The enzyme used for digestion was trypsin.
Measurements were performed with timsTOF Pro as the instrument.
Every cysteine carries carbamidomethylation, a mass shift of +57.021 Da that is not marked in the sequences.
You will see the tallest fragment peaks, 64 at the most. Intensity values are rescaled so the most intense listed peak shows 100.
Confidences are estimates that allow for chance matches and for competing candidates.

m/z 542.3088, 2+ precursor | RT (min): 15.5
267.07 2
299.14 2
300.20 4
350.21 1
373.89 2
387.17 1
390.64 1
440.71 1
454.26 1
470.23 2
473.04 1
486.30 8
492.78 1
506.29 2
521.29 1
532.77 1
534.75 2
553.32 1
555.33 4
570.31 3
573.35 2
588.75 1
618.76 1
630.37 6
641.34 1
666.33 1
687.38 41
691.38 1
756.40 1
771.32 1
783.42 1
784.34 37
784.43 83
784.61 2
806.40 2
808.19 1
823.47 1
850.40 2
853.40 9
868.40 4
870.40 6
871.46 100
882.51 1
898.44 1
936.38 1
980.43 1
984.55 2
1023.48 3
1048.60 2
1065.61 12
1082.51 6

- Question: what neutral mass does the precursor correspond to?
  M = (m/z − 1.00728) × 2 = 1082.603 Da.

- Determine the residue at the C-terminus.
  That is arginine (R).

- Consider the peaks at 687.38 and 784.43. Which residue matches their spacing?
  Subtraction gives 97.05, which matches the residue mass of proline (P) (97.05).

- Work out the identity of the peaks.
  486.30 -> y4 | 630.37 -> y6 | 687.38 -> y7 | 784.43 -> y8 | 871.46 -> y9 | 984.55 -> y10 | 492.78 -> y10²⁺ | 300.20 -> b3 | 454.26 -> b5 | 555.33 -> y5-H2O | 299.14 -> SPGG internal

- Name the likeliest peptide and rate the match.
  VLSPGGSPITR (firm)

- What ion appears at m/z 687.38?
  Ion y7 is the peak at m/z 687.38: the last 7 residues (GGSPITR), charge 1+.